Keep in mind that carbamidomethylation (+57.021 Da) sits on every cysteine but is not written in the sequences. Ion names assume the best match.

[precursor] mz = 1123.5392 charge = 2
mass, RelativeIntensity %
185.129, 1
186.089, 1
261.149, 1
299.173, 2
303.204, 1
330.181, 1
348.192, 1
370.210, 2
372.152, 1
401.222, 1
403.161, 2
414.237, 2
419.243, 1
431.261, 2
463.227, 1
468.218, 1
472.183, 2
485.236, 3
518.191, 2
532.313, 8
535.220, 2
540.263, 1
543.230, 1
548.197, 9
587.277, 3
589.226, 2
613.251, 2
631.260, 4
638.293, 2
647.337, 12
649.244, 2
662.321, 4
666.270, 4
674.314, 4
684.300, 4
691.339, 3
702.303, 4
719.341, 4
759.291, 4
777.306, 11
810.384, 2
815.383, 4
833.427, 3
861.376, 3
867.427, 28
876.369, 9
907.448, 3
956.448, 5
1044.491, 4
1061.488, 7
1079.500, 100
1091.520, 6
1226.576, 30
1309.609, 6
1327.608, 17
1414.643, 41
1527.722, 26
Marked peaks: 303.204 y3 | 431.261 y4 | 532.313 y5 | 647.337 y6 | 810.384 y7 | 867.427 y8 | 1079.500 y10 | 540.263 y10++ | 1226.576 y11 | 1327.608 y12 | 1414.643 y13 | 1527.722 y14 | 185.129 b2 | 299.173 b3 | 370.210 b4 | 485.236 b5 | 719.341 b7 | 414.237 y4-NH3 | 1061.488 y10-H2O | 1309.609 y12-H2O | 468.218 b5-NH3 | 702.303 b7-NH3 | 815.383 b8-NH3 | 691.339 a7 | 186.089 internal AN | 330.181 internal SFI-H2O | 348.192 internal SFI | 372.152 internal ANAD | 548.197 internal PDGYD | 649.244 internal PDGYDT
Call: LANADSFISTFPDGYDTQVGK
P(correct): 99%
Mods: none
Calculated monoisotopic mass: 2245.0539 Da
Matched intensity: 78%
Species: Toxoplasma gondii
Precursor neutral mass: 2245.064 Da

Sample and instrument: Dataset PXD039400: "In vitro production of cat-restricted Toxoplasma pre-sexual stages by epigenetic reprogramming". Species in the dataset: Homo sapiens and Toxoplasma gondii RH. Experimental condition: strain: RH AP2XII-1 mAID / AP2XI-2 mAID; material: infected human foreskin fibroblast cells; genotype: AP2XII-1 and AP2XI-2 conditional double knockdown (auxin-inducible degron); treatment: indole-3-acetic acid (AP2 depletion); time: 48 h; medium: DMEM with 10% fetal bovine serum. The digest was prepared with trypsin. Recorded on Q Exactive HF.